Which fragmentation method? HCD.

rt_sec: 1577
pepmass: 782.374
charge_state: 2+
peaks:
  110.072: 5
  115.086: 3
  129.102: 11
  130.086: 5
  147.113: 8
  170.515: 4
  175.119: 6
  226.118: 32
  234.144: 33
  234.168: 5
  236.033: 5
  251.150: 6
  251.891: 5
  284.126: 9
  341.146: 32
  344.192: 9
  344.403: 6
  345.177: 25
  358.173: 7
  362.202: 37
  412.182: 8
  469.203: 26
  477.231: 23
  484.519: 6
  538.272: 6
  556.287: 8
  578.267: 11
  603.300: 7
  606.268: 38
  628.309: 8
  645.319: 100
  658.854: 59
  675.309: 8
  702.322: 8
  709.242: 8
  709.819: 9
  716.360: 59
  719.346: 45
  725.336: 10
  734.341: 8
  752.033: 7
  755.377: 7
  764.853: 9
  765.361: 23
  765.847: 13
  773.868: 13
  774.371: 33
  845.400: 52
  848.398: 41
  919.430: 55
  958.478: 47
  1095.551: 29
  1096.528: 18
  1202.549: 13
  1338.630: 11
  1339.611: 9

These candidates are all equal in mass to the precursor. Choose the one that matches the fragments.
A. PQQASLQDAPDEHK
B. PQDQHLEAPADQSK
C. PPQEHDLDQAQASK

Option B: PQDQHLEAPADQSK. Ion types: b and y; matched: 3 for A, 18 for B and 2 for C.

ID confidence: 99%
Annotated peaks: 110.072: imm. H, 129.102: y1-H2O, 130.086: y1-NH3, 147.113: y1, 226.118: b2, 234.144: y2, 251.150: int. HL, 284.126: int. PAD, 341.146: b3, 344.192: y3-H2O, 345.177: y3-NH3, 362.202: y3, 412.182: int. PADQ, 469.203: b4, 477.231: y4, 578.267: a5, 603.300: y11-H2O²⁺, 606.268: b5, 645.319: y6, 702.322: b6-NH3, 716.360: y7, 719.346: b6, 725.336: y13-NH3²⁺, 773.868: prec-NH3²⁺, 845.400: y8, 848.398: b7, 919.430: b8, 958.478: y9, 1095.551: y10, 1202.549: b11, 1338.630: y12